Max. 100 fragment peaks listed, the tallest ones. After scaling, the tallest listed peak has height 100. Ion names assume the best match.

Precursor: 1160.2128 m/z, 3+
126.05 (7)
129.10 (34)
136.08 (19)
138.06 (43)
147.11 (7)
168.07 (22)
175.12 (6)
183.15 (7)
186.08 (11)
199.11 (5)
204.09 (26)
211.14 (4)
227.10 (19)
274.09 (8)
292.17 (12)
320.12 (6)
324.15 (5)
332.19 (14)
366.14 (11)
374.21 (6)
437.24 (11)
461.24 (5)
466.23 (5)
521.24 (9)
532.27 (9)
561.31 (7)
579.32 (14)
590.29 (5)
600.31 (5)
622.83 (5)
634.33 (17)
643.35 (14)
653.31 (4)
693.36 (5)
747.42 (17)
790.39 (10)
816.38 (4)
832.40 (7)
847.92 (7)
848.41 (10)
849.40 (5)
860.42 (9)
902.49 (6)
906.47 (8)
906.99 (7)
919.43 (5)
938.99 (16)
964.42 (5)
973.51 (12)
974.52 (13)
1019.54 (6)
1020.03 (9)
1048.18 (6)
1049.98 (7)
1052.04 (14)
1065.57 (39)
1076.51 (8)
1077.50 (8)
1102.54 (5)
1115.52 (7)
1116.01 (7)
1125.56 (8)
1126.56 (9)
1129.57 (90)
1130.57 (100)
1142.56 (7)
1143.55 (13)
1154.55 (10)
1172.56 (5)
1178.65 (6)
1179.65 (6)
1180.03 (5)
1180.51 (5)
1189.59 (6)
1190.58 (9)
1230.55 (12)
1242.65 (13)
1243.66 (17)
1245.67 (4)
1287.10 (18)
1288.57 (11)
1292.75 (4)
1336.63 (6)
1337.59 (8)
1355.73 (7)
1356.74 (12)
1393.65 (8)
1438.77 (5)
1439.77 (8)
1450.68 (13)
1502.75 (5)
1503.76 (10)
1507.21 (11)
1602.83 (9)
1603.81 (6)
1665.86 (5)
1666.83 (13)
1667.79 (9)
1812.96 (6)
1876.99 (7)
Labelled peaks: 129.10 = y1-H2O; 136.08 = imm. Y; 147.11 = y1; 320.12 = b3-H2O; 332.19 = y3; 461.24 = y4; 466.23 = b4; 532.27 = y5; 561.31 = b5-H2O; 579.32 = b5; 622.83 = y12^2+; 693.36 = b6; 790.39 = b7-NH3; 847.92 = y16^2+; 848.41 = y16^2+ isotope; 902.49 = y9; 906.47 = b8; 1049.98 = y20^2+; 1154.55 = p-NH3^3+; 1180.03 = y22^2+; 1230.55 = y23^2+; 1287.10 = y24^2+; 1336.63 = y25^2+; 1393.65 = y26^2+; 1450.68 = y27^2+; 1507.21 = y28^2+
Interpretation: SSYKLNNVLTEMGMTDMFGDRADLSGIAEGQK (confidence 90%)
Mass error: -1.4 ppm
Explained intensity: 23%
Backbone bonds with an ion: 15 of 31
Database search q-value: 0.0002
From protein: Thyroxine-binding globulin (LOC127375470, A0A8P4KNY5)
Position in protein: 315-346

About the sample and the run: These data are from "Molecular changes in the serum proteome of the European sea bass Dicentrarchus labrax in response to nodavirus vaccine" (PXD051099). Biological source: Dicentrarchus labrax. Proteins were proteolysed with trypsin. Measurements were performed with Orbitrap Exploris 480 as the instrument.